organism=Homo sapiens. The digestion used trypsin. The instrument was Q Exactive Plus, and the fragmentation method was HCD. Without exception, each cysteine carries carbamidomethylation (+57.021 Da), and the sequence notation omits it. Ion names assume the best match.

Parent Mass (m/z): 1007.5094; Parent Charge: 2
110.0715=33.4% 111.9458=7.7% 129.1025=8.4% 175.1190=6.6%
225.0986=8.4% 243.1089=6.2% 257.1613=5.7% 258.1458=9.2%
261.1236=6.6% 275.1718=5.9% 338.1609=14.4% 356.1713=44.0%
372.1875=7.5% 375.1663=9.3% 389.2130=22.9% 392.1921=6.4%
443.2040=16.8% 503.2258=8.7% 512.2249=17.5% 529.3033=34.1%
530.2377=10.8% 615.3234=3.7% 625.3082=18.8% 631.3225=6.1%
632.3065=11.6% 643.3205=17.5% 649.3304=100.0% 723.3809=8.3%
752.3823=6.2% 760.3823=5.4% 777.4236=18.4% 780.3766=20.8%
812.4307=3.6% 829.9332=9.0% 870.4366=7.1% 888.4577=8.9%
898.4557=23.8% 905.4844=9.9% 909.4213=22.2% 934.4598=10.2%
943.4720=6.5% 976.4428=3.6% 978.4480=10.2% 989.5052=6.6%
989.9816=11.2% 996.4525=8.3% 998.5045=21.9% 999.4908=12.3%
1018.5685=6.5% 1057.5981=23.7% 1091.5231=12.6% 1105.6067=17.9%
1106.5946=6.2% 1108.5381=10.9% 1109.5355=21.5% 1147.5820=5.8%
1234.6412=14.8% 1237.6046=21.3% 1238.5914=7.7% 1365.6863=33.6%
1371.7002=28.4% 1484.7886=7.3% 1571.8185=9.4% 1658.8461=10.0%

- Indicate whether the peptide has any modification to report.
  Negative.

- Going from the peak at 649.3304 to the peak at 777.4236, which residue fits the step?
  For a gap of 128.0932, the match is lysine (K), with residue mass 128.0950.

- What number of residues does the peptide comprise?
  It has 17 residues.

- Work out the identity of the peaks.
  649.3304: y5, 356.1713: b3, 1365.6863: b12, 110.0715: immonium H, 1371.7002: y11, 898.4557: y15^2, 389.2130: y3, 909.4213: b8, 998.5045: prec-H2O^2, 1109.5355: b10, 1237.6046: b11, 780.3766: b7, 625.3082: b6-H2O, 777.4236: y6, 1105.6067: y9, 643.3205: b6, 512.2249: b5-H2O, 443.2040: b4, 1234.6412: y10, 338.1609: b3-H2O, 1091.5231: b10-H2O, 632.3065: y5-NH3, 530.2377: b5, 978.4480: b9-H2O, 934.4598: b16^2, 1658.8461: y14, 905.4844: y7, 1571.8185: y13, 375.1663: internal-PYN, 258.1458: y2-NH3, 829.9332: y14^2, 888.4577: y7-NH3, 503.2258: internal-PYNQ, 129.1025: y1-H2O, 225.0986: internal-HS, 996.4525: b9, 372.1875: y3-NH3, 1484.7886: y12, 870.4366: b15^2, 261.1236: internal-PY, 1018.5685: y8, 752.3823: a7, 243.1089: internal-NQ, 275.1718: y2, 257.1613: y2-H2O, 615.3234: a6

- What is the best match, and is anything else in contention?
  1. AFHSSLHESIQKPYNQK [very high, 99%]

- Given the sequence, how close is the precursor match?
  The expected m/z is 1007.5107, making the error -1.3 ppm.

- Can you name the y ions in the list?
  y2, y3, y5, y6, y7, y8, y9, y10, y11, y12, y13, y14 and y15.

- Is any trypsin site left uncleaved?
  It has none.

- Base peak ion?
  The ion y5 gives the peak at m/z 649.3304; it corresponds to the last 5 residues (PYNQK), charge 1+.